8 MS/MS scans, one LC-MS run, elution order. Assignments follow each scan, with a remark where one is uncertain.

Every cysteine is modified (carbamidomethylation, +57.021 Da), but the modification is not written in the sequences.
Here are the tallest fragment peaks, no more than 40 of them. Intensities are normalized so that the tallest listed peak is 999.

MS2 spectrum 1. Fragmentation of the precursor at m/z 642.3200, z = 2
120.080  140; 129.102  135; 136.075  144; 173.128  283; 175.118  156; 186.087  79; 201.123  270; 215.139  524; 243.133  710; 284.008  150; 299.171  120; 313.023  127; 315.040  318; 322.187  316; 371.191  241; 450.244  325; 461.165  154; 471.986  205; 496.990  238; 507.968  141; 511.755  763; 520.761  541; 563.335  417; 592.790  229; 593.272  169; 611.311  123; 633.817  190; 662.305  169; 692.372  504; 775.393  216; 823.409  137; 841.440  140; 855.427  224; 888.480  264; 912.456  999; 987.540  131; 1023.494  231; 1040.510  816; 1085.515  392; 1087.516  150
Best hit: LEQGYELQFR via the M+1 peak, probability 0.90
Labelled peaks: y1 (175.118), y2 (322.187), y3 (450.244), y4 (563.335), y5 (692.372), y6 (855.427), y7 (912.456), y8 (1040.510), y8(2+) (520.761), b2 (243.133), b3 (371.191), y8-NH3 (1023.494), y8-H2O(2+) (511.755), a2 (215.139), QG internal (186.087), imm. F (120.080), imm. Y (136.075)

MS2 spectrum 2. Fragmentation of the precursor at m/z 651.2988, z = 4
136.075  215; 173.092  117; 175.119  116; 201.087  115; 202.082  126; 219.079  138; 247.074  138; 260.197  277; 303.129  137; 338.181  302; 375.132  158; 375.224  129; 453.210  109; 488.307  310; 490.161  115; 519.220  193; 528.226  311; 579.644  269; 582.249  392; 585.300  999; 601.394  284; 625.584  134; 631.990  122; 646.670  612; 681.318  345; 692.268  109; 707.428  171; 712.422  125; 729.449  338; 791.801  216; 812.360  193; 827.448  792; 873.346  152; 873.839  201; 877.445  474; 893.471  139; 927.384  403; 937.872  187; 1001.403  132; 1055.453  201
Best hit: (+43.01)-SDQSRLDSELKNMQDMVEDYR, probability 0.90
Labelled peaks: y1 (175.119), y2 (338.181), y3 (453.210), y4 (582.249), y5 (681.318), y6 (812.360), y7 (927.384), y8 (1055.453), y8(2+) (528.226), y8-H2O(2+) (519.220), MQD internal (375.132), imm. Y (136.075)

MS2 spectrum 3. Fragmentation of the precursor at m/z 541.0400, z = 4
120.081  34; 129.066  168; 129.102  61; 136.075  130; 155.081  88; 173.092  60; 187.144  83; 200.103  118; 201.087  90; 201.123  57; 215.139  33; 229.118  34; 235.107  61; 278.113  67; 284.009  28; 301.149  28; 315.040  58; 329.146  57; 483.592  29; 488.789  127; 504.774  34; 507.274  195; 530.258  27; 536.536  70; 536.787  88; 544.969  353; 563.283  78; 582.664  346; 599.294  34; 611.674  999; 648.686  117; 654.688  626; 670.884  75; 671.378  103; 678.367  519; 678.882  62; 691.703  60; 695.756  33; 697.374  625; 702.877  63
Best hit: AGAESILANRSDGTFLVRQR, probability 0.90
Labelled peaks: y8(2+) (488.789), y12(3+) (483.592), y13(3+) (507.274), y14(3+) (544.969), y15(3+) (582.664), y16(3+) (611.674), y17(3+) (654.688), y18(3+) (678.367), y19(3+) (697.374), b2 (129.066), b3 (200.103), b4 (329.146), a4 (301.149), parent-H2O(4+) (536.536), parent-NH3(4+) (536.787), AE-CO internal (173.092), AE internal (201.087), SI internal (201.123), imm. F (120.081)

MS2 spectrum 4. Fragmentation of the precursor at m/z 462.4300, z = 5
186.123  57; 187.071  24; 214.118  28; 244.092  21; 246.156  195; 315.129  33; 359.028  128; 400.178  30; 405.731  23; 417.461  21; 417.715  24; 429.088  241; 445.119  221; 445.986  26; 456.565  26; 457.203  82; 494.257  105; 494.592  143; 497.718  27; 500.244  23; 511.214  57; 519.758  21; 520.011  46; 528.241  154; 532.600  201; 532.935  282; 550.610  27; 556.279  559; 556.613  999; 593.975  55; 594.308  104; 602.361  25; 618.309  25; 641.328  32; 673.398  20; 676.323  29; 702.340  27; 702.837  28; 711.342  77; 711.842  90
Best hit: NVQDAIADAEQ(+0.98)RGEHALKDAR, probability 0.90; else NVQDAIADAEQRGEHALKDAR via the M+1 peak, probability 0.05
Labelled peaks (best match): y2 (246.156), y5 (602.361), y6 (673.398), y7(2+) (405.731), y13(3+) (494.592), y14(3+) (532.935), y15(3+) (556.613), y16(3+) (594.308), b2 (214.118), b4 (457.203), b5 (528.241), b6 (641.328), b5-NH3 (511.214), b13-H2O(2+) (676.323), a2 (186.123), a5 (500.244), DA internal (187.071), QD internal (244.092), QDA internal (315.129)

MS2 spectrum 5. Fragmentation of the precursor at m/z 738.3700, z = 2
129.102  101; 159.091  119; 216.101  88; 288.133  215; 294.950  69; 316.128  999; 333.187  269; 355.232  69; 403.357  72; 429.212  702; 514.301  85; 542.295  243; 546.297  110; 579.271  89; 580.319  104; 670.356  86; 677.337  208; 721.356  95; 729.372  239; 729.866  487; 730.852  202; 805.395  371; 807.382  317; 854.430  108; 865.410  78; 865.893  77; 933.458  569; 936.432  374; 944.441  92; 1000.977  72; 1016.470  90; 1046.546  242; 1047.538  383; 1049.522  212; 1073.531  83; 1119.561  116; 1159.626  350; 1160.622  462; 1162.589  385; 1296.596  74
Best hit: WELLQQMNVGTR via the M+1 peak, probability 0.90
Labelled peaks: y3 (333.187), y5 (546.297), y6 (677.337), y7 (805.395), y8 (933.458), y9 (1046.546), y10 (1159.626), y10(2+) (580.319), b2 (316.128), b3 (429.212), b4 (542.295), b5 (670.356), a2 (288.133), a4 (514.301), LLQ internal (355.232), imm. W (159.091), y10 M+1 (1160.622)

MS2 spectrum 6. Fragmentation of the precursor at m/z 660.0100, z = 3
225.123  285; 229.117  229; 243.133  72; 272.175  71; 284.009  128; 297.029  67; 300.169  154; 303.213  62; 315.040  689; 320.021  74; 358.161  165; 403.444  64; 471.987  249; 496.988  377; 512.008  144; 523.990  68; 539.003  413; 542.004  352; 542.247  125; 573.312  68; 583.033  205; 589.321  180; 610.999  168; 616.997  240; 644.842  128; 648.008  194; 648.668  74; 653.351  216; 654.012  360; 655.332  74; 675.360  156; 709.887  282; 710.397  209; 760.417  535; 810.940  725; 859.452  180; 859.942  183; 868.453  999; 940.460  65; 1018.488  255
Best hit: (+42.01)-SLDTTLQFPFKEPEKR, probability 0.90
Labelled peaks: y2 (303.213), y9(2+) (589.321), y10(2+) (653.351), y11(2+) (709.887), y12(2+) (760.417), y13(2+) (810.940), y14(2+) (868.453), y15(3+) (616.997), b2 (243.133), b3 (358.161), y10-NH3(2+) (644.842), y14-H2O(2+) (859.452), y14-NH3(2+) (859.942), b2-H2O (225.123), b5-H2O (542.247), b6-H2O (655.332), parent-H2O(3+) (654.012), LD internal (229.117)

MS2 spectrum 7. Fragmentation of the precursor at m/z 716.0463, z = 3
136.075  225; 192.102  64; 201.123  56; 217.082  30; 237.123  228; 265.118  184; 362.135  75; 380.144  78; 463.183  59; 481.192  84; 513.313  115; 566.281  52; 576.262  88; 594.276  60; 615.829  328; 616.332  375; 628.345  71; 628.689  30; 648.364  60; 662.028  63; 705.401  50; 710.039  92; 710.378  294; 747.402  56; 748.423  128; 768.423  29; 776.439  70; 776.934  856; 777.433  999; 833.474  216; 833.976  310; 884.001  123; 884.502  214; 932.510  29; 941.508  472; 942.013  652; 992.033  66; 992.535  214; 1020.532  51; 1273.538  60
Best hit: YTDTLGSIQ(+0.98)QHFLKPLQR, probability 0.50; else YTDTLGSIQQ(+0.98)HFLKPLQR, probability 0.40
Labelled peaks (best match): y4 (513.313), y10(2+) (648.364), y12(2+) (748.423), y13(2+) (776.934), y14(2+) (833.474), y15(2+) (884.001), y16(2+) (941.508), y17(2+) (992.033), b2 (265.118), b3 (380.144), b4 (481.192), b5 (594.276), y13-NH3(2+) (768.423), y16-H2O(2+) (932.510), b3-H2O (362.135), b4-H2O (463.183), b5-H2O (576.262), a2 (237.123), a5 (566.281), parent-H2O(3+) (710.039), parent-NH3(3+) (710.378), SI internal (201.123), TD internal (217.082), imm. Y (136.075), y13(2+) M+1 (777.433), y14(2+) M+1 (833.976), y15(2+) M+1 (884.502), y16(2+) M+1 (942.013)

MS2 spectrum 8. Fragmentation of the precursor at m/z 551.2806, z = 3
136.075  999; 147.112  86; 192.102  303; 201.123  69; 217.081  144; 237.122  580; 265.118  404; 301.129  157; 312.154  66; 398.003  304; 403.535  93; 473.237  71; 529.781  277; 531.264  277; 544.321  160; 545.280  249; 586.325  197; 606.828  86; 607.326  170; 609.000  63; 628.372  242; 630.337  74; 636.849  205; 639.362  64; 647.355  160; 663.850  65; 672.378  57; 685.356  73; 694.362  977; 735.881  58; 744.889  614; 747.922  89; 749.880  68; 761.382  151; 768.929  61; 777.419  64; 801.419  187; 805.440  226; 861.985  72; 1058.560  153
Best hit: YTDTLGSIQ(+0.98)QHFLK, probability 0.95
Labelled peaks: y1 (147.112), y4 (544.321), y5 (672.378), y6 (801.419), y9 (1058.560), y9(2+) (529.781), y10(2+) (586.325), y11(2+) (636.849), y12(2+) (694.362), y13(2+) (744.889), b2 (265.118), y12-H2O(2+) (685.356), y13-H2O(2+) (735.881), a2 (237.122), parent-H2O(3+) (545.280), SI internal (201.123), TD internal (217.081), imm. Y (136.075)

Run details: Organism: Homo sapiens. The digesting enzyme was trypsin. The fragments were produced by HCD.